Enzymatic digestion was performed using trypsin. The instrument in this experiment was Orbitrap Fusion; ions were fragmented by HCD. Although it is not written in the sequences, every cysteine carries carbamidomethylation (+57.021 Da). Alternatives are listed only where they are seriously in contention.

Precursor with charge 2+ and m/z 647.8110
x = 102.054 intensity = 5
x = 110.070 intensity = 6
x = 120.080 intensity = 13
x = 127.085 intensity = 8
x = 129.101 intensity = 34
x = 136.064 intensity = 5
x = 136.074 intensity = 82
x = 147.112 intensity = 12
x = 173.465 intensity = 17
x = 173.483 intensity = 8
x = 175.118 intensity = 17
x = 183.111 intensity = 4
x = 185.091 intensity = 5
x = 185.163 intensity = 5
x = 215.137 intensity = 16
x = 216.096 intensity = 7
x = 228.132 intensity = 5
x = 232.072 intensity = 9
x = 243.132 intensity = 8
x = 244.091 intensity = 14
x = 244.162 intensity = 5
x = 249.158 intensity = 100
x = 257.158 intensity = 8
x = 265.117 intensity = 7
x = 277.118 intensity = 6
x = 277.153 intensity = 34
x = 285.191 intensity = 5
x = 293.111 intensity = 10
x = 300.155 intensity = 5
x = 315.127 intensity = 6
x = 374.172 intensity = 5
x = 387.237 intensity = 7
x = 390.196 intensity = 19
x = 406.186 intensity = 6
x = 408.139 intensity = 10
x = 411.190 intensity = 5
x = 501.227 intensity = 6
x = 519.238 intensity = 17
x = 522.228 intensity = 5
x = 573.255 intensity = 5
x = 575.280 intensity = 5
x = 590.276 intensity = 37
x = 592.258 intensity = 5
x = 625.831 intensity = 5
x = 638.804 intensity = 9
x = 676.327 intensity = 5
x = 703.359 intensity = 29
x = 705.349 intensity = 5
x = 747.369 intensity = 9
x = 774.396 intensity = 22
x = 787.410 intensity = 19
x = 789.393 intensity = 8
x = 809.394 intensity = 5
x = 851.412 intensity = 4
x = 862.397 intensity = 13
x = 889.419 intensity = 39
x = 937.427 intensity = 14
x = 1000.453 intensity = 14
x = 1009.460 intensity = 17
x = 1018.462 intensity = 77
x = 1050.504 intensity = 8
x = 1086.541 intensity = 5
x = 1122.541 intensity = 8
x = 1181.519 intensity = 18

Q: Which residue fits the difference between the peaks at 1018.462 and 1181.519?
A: Peak-to-peak difference 163.057; matches tyrosine (Y), residue mass 163.063.

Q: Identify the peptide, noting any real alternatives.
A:
* LYEDALAENEK | almost certain

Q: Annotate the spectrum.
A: 249.158 a2 | 136.074 immonium Y | 1018.462 y9 | 889.419 y8 | 590.276 y5 | 129.101 y1-H2O | 277.153 b2 | 703.359 y6 | 774.396 y7 | 390.196 y3 | 1181.519 y10 | 519.238 y4 | 244.091 int. EN | 1000.453 y9-H2O | 147.112 y1 | 293.111 int. YE | 408.139 int. YED | 638.804 precursor-H2O++ | 216.096 int. EN-CO | 265.117 int. YE-CO | 501.227 y4-H2O | 315.127 int. AEN | 705.349 b6 | 102.054 immonium E | 573.255 y5-NH3 | 300.155 int. DAL | 592.258 b5

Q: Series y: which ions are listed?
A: y1, y3, y4, y5, y6, y7, y8, y9 and y10.